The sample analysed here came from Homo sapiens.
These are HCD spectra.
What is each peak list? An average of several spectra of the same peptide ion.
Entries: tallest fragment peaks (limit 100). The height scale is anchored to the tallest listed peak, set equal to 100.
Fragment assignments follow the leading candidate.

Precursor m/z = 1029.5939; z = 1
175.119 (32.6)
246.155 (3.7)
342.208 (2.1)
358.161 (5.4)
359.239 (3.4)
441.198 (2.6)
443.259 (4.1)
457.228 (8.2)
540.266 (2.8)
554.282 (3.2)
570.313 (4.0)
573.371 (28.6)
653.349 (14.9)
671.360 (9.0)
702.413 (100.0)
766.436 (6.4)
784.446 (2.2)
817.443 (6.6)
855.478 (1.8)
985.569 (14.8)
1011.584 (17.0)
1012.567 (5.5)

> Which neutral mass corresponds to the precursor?
1028.587 Da, which is the difference m/z − 1.00728 multiplied by 1.

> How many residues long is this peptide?
Its length is 9 residues.

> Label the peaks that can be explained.
175.119 -> y1, 246.155 -> y2, 359.239 -> y3, 573.371 -> y5, 702.413 -> y6, 817.443 -> y7, 457.228 -> b4, 570.313 -> b5, 671.360 -> b6, 784.446 -> b7, 855.478 -> b8, 443.259 -> y4-17, 653.349 -> b6-18, 766.436 -> b7-18, 1011.584 -> precursor-18, 1012.567 -> precursor-17, 358.161 -> int. LDE

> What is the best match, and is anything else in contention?
VLDELTLAR
Reliability: very high, 99%

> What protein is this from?
Keratin, type I cytoskeletal 14 (KRT14, P02533), residues 224 to 232; number of other genes with the same peptide: 4.